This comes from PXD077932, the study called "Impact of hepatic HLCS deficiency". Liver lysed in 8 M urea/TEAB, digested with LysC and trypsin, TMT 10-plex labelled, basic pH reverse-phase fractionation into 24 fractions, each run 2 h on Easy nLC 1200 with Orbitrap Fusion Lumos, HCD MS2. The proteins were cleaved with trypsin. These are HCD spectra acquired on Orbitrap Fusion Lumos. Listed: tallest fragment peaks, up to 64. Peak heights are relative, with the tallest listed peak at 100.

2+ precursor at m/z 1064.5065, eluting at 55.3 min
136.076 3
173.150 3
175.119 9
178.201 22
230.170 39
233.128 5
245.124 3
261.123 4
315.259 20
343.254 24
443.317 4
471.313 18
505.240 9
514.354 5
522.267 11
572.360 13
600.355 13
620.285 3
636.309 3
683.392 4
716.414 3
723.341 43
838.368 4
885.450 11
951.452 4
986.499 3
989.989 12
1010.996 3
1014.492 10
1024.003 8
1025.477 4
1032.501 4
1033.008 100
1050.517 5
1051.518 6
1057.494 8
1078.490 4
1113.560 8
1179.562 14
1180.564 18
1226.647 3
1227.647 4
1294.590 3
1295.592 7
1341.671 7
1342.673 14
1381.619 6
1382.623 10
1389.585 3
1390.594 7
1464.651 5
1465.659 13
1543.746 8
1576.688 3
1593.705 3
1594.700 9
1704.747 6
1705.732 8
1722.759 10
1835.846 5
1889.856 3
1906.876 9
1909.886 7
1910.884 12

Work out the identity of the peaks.
y1 +R 175.119, y4 +PYS 522.267, y5 +N 636.309, y6 +S 723.341, y7 +D 838.368, y8 +L 951.452, y9 +V 1050.517, y10 +E 1179.562, y11 +D 1294.590, y12 +S 1381.619, b1 +[TMT6plex]-I 343.254, b2 +Q 471.313, b3 +E 600.355, b7 1078.490, y2-17 245.124, y4-17 505.240, y9-18 1032.501, y13-64 1464.651, y14-64 1593.705, b4-64 683.392, b6-64 885.450, b7-64 1014.492, b8-64 1113.560, b9-64 1226.647, b10-64 1341.671, a1 315.259, a2 443.317, a3 572.360, imm(Y) 136.076, tag ion 230.170, y9 13C 1051.518, y10 13C 1180.564, b9-64 13C 1227.647

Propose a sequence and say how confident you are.
[TMT6plex]-IQEM[Oxidation]SDEVLDSNPYSR (99%)

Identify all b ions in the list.
b1, b2, b3 and b7.